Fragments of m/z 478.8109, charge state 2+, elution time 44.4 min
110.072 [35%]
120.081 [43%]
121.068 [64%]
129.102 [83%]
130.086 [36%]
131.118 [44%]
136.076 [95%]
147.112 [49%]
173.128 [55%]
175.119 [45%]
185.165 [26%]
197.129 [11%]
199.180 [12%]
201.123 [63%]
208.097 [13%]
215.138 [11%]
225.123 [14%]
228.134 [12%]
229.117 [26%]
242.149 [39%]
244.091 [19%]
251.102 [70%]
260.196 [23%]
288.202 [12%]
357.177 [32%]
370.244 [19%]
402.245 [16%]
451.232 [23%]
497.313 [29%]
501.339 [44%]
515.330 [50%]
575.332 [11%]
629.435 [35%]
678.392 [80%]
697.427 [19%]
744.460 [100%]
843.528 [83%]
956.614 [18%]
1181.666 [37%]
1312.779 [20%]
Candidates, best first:
* LVDKLQLK - 99%
PTMs: none | Formula: C44H81N11O12 | Calculated mass: 955.6066 Da | Error: +0.7 ppm | Explained intensity: 35% | Bond coverage: 6 of 7 | Precursor neutral mass: 955.607 Da | Order not fixed by the main ion series: L5-Q6
Assignments:
110.072 [35%] unknown
120.081 [43%] unknown
121.068 [64%] unknown
129.102 [83%] y1-H2O
130.086 [36%] y1-NH3
131.118 [44%] unknown
136.076 [95%] unknown
147.112 [49%] y1
173.128 [55%] unknown
175.119 [45%] unknown
185.165 [26%] a2
197.129 [11%] unknown
199.180 [12%] unknown
201.123 [63%] unknown
208.097 [13%] unknown
215.138 [11%] unknown
225.123 [14%] unknown
228.134 [12%] unknown
229.117 [26%] unknown
242.149 [39%] unknown
244.091 [19%] unknown
251.102 [70%] unknown
260.196 [23%] y2
288.202 [12%] unknown
357.177 [32%] unknown
370.244 [19%] y3-H2O
402.245 [16%] unknown
451.232 [23%] unknown
497.313 [29%] unknown
501.339 [44%] y4
515.330 [50%] unknown
575.332 [11%] unknown
629.435 [35%] y5
678.392 [80%] unknown
697.427 [19%] b6
744.460 [100%] y6
843.528 [83%] y7
956.614 [18%] p
1181.666 [37%] unknown
1312.779 [20%] unknown

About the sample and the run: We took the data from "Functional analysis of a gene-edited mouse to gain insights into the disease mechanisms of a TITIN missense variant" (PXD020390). The sample under study is from Mus musculus. The sample: material: heart. The digesting enzyme was trypsin. Note that the instrument was Q Exactive.